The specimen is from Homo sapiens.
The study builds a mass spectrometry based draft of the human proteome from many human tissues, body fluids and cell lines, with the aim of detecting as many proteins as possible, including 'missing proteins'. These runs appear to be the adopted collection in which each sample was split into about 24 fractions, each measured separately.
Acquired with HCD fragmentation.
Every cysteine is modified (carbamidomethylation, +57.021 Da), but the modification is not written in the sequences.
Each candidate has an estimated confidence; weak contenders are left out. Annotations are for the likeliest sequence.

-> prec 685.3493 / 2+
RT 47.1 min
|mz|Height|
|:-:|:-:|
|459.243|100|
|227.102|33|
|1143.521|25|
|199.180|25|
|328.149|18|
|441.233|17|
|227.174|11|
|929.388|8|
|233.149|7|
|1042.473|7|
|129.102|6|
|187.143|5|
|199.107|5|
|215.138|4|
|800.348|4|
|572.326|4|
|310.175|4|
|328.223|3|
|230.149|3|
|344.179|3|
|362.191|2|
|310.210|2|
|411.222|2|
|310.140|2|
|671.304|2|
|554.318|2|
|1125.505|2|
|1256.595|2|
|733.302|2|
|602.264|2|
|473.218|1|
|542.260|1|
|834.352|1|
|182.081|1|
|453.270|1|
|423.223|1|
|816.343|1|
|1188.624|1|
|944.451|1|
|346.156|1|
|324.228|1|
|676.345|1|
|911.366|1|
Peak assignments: 1143.521 [y9]; 199.180 [a2]; 227.174 [b2]; 929.388 [y7]; 1042.473 [y8]; 800.348 [y6]; 310.175 [y2]; 328.223 [b3]; 344.179 [TLE internal]; 310.210 [b3-H2O]; 411.222 [y3]; 671.304 [y5]; 1125.505 [y9-H2O]; 1256.595 [y10]; 542.260 [y4]; 182.081 [y1]; 1188.624 [b10]; 676.345 [precursor-H2O²⁺]; 911.366 [y7-H2O]
Proposed peptide: LITLEEEMTKY (prob. 0.99)
Mods: none | Formula: C61H100N12O21S | Monoisotopic mass: 1368.6847 Da | Precursor mass error: -0.5 ppm | Cleavages seen: 10 of 10 | Species: Homo sapiens | Order taken from the database: none